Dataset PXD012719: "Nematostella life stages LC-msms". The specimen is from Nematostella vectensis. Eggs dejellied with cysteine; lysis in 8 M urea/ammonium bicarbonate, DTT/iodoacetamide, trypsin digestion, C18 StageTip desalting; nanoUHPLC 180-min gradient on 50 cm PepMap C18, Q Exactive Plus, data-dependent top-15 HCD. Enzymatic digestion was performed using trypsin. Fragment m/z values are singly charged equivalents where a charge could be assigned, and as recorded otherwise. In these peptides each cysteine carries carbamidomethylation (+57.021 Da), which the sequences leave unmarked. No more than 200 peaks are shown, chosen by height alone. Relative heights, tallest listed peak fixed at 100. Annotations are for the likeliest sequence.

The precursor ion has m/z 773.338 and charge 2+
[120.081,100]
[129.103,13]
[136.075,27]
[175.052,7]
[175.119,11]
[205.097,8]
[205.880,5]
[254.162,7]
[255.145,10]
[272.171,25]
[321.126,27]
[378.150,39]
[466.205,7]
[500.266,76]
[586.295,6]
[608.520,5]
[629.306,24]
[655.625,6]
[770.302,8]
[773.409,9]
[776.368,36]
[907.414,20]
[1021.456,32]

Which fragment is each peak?
y1+ at 175.119, y2+ at 272.171, y4+ at 500.266, y5+ at 629.306, y6+ at 776.368, y7+ at 907.414, y8+ at 1021.456, b2+ at 321.126, b3+ at 378.150, b6+ at 770.302, y2-H2O+ at 254.162, y2-NH3+ at 255.145, int. FG at 205.097, int. FGFN at 466.205, imm. F at 120.081

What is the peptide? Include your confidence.
(+42.01)-MFGFNMFEPMPR
Probability: 0.99
Could also be: n/a

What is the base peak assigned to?
It is imm. F at m/z 120.081: the immonium ion of phenylalanine.